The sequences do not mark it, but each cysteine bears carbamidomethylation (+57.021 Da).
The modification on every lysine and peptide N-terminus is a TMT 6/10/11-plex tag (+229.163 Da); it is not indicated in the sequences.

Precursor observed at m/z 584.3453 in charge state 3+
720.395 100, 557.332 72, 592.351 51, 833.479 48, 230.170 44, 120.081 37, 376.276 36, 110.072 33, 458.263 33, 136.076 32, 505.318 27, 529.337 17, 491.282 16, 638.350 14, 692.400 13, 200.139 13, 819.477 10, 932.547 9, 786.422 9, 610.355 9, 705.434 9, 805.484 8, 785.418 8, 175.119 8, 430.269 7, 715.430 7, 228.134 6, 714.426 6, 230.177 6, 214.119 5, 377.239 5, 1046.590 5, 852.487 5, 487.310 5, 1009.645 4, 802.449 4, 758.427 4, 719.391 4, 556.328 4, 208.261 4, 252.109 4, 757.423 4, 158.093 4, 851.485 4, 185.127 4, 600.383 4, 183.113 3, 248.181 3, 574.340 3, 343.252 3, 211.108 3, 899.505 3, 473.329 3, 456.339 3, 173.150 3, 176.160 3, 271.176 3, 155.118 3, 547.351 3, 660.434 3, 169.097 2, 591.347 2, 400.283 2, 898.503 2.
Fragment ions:
376.28  y1 +K
505.32  y2 +E
592.35  y3 +S
705.43  y4 +L
819.48  y5 +N
458.26  b2 +PM
557.33  b3 +V
720.40  b4 +Y
833.48  b5 +L
932.55  b6 +V
1046.59  b7 +N
487.31  y2-H2O
574.34  y3-H2O
802.45  y5-NH3
430.27  a2
529.34  a3
692.40  a4
805.48  a5
200.14  internal NL-CO
214.12  internal VN
228.13  internal NL
136.08  Y immonium
230.17  cleaved tag
Plausible peptides:
* PMVYLVNLSEK (confidence 99%)
Molecular formula: C75[13C]8H137N15[15N]2O21S | Theoretical neutral mass: 1750.0105 Da | Matched intensity: 69% | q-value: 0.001 | Organism: Homo sapiens | Neutral mass: 1750.014 Da

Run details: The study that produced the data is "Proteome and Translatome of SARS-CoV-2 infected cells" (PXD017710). The material is from Homo sapiens. Experimental condition: run type: fraction series; material: cells; fraction: 8. Digestion protease: trypsin. Precursors were fragmented using HCD; instrument: Q Exactive HF.